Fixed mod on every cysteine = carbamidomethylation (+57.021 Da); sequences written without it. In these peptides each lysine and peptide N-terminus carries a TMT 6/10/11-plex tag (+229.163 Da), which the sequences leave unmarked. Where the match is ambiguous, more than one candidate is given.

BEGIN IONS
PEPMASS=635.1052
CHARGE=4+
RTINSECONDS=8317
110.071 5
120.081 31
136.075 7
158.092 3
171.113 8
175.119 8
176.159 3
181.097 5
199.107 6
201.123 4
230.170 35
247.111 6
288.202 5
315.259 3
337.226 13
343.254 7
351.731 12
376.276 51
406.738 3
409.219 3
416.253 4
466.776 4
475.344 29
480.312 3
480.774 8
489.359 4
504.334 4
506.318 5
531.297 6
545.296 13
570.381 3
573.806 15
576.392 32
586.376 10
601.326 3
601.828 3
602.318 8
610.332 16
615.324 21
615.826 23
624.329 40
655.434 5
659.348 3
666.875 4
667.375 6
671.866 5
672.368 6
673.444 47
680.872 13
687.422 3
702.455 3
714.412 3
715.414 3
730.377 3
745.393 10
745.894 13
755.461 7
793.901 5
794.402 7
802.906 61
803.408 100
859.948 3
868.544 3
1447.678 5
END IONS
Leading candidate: KDEEEGTIEDLFPTVK, 99%
Mods: only the fixed ones
Elemental formula: C105[13C]12H188N21[15N]3O37
Calculated monoisotopic mass: 2536.3881 Da
Error: +1.4 ppm
Share of listed intensity explained: 79%
Cleavages seen: 13 of 15
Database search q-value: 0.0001
Neutral mass: 2536.392 Da
What each peak is:
| m/z | ion |
|---|---|
| 120.081 | F immonium |
| 171.113 | int(PT-CO) |
| 181.097 | int(PT-H2O) |
| 199.107 | int(PT) |
| 201.123 | int(TV) |
| 230.170 | whole tag |
| 337.226 | y4++ |
| 351.731 | b2++ |
| 376.276 | y1+ |
| 416.253 | b3++ |
| 475.344 | y2+ |
| 480.774 | b4++ |
| 545.296 | b5++ |
| 573.806 | b6++ |
| 576.392 | y3+ |
| 615.324 | b7-H2O++ |
| 615.826 | b7-H2O++ isotope |
| 624.329 | b7++ |
| 655.434 | y4-H2O+ |
| 671.866 | b8-H2O++ |
| 672.368 | b8-H2O++ isotope |
| 673.444 | y4+ |
| 680.872 | b8++ |
| 702.455 | b2+ |
| 745.393 | b9++ |
| 745.894 | b9++ isotope |
| 793.901 | b10-H2O++ |
| 794.402 | b10-H2O++ isotope |
| 802.906 | b10++ |
| 803.408 | b10++ isotope |

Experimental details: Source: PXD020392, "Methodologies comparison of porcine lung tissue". Sampled organism(s): Sus scrofa domesticus. The peptides result from digestion with trypsin. Measured on Orbitrap Fusion Lumos (HCD).